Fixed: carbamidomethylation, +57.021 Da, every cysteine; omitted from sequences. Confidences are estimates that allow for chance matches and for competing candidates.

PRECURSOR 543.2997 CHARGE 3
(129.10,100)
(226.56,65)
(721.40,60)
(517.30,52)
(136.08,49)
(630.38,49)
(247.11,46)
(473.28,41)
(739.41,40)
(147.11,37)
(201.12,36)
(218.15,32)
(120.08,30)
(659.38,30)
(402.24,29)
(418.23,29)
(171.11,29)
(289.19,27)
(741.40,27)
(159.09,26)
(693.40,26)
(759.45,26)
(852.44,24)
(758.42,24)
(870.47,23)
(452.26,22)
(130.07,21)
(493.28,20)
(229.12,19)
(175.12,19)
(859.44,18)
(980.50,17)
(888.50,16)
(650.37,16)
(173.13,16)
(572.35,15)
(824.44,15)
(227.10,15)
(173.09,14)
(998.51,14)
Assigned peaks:
147.11: y1 +K
218.15: y2 +A
289.19: y3 +A
418.23: y4 +E
517.30: y5 +V
630.38: y6 +I
739.41: b7
870.47: b8 +M
998.51: b9 +Q
741.40: b14²⁺
129.10: y1-H2O
201.12: y2-NH3
452.26: b4-H2O
650.37: b6-H2O
721.40: b7-H2O
852.44: b8-H2O
980.50: b9-H2O
173.09: a2
229.12: int(VE)
Putative peptide: EAIRPTAMQIVEAAK, probability 99%
Mods: none | Elemental formula: C70H122N20O22S | Precursor error: +0.6 ppm | Cleavages seen: 8 of 14 | Organism: Fervidobacterium pennivorans | Observed mass: 1626.877 Da | Residues whose order the peaks leave open: E1-A7
Another precursor seems to contribute: KIPEGCTWSVAGIGR (3+, m/z 544.28): y1 175.12, y4 402.24, y5 473.28, y6 572.35, y7 659.38

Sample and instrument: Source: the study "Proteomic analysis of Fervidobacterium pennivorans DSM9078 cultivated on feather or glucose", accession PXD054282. Organism: Fervidobacterium pennivorans DSM 9078. Sample details: strain: DSM 9078; genome: CP003260. Enzyme: trypsin. The instrument was Orbitrap Exploris 480.